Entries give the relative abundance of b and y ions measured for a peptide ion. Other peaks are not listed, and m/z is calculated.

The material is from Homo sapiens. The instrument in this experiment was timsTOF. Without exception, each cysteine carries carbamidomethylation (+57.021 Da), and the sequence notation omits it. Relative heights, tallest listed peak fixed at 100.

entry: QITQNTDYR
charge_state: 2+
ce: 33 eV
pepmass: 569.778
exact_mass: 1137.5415
mz: [338.182, 453.209, 554.257, 668.300, 796.358, 897.406, 1010.490]
relInt: [90, 78, 7, 100, 20, 62, 55]
assignment: ["y2", "y3", "y4", "y5", "y6", "y7", "y8"]

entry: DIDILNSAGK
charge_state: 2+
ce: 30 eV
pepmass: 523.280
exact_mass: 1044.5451
mz: [229.118, 275.171, 344.145, 362.203, 457.229, 476.246, 570.313, 589.330, 702.414, 771.388, 817.441]
relInt: [22, 23, 28, 26, 26, 42, 15, 100, 35, 24, 84]
assignment: ["b2", "y3", "b3", "y4", "b4", "y5", "b5", "y6", "y7", "b7", "y8"]

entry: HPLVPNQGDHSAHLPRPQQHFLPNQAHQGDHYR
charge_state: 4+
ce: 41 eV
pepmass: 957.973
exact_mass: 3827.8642
mz: [235.119, 475.241, 647.290, 752.376, 775.348, 878.953, 912.407, 958.474, 1322.599]
relInt: [45, 80, 44, 47, 17, 71, 37, 100, 17]
assignment: ["b2", "y3", "y5", "b14++", "y6", "b16++", "y7", "b9", "y11"]

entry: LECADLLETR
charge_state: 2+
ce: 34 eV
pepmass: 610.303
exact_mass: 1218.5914
mz: [243.134, 276.167, 403.165, 405.209, 474.202, 518.293, 631.377, 746.404, 817.441, 977.472, 1106.515]
relInt: [23, 27, 25, 31, 20, 25, 47, 58, 100, 27, 20]
assignment: ["b2", "y2", "b3", "y3", "b4", "y4", "y5", "y6", "y7", "y8", "y9"]

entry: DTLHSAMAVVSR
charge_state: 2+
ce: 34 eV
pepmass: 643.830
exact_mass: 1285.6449
mz: [262.151, 467.225, 531.325, 554.257, 625.294, 662.365, 733.403, 820.435, 957.493]
relInt: [61, 29, 29, 55, 100, 45, 39, 75, 47]
assignment: ["y2", "b4", "y5", "b5", "b6", "y6", "y7", "y8", "y9"]

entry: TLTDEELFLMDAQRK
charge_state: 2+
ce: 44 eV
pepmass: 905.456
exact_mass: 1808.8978
mz: [215.139, 316.187, 560.256, 689.299, 748.377, 802.383, 861.461, 1008.530, 1193.576, 1494.726, 1595.773]
relInt: [40, 64, 67, 44, 100, 47, 26, 45, 7, 21, 23]
assignment: ["b2", "b3", "b5", "b6", "y6", "b7", "y7", "y8", "b10", "y12", "y13"]

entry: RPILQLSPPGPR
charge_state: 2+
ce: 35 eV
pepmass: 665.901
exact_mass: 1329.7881
mz: [272.172, 523.299, 608.388, 721.472, 723.415, 808.504, 964.557, 1002.609, 1156.684]
relInt: [34, 26, 52, 51, 44, 15, 62, 22, 100]
assignment: ["y2", "y5", "b5", "b6", "y7", "b7", "y9", "b9", "b11"]